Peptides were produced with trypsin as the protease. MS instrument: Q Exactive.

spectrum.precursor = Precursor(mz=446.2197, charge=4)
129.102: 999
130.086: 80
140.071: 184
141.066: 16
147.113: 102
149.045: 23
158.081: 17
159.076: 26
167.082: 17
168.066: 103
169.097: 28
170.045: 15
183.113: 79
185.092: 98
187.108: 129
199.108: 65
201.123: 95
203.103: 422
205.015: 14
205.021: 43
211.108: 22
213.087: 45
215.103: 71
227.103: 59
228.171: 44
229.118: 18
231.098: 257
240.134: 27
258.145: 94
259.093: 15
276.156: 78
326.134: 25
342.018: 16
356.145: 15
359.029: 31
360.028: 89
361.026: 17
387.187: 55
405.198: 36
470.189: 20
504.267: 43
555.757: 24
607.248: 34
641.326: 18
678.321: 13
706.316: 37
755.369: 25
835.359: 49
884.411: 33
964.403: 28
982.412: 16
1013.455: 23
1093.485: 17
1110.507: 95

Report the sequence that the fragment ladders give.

A precursor at m/z 446.2197 with charge 4+ means a neutral mass of 1780.850 Da.

We read the y series from the C-terminus, starting from water plus a proton (19.018):
y1 147.113: +128.095 = K
y2 276.156: +129.043 = E
y3 405.198: +129.042 = E
y4 504.267: +99.069 = V
y5 641.326: +137.059 = H
y6 755.369: +114.043 = N
y7 884.411: +129.042 = E
y8 1013.455: +129.044 = E
y9 1110.507: +97.052 = P
Subtract the last y ion from the whole peptide (MH+): 671.35 = unidentified residues

The steps fix [671.35]PEENHVEEK, where a mass stands for residues that they leave open.

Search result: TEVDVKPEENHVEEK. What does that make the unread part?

TEVDVK weighs 671.349, for the gap of 671.35.
Peptide mass: 1780.848 Da (calculated).

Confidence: secure, 99%
Fragment annotation:
129.102 y1-H2O
130.086 y1-NH3
147.113 y1
203.103 y3++
213.087 b2-H2O
231.098 b2
258.145 y2-H2O
276.156 y2
356.145 internal PEE
387.187 y3-H2O
405.198 y3
470.189 internal PEEN
504.267 y4
555.757 y9++
607.248 internal PEENH
641.326 y5
706.316 internal PEENHV
755.369 y6
884.411 y7
1013.455 y8
1093.485 y9-NH3
1110.507 y9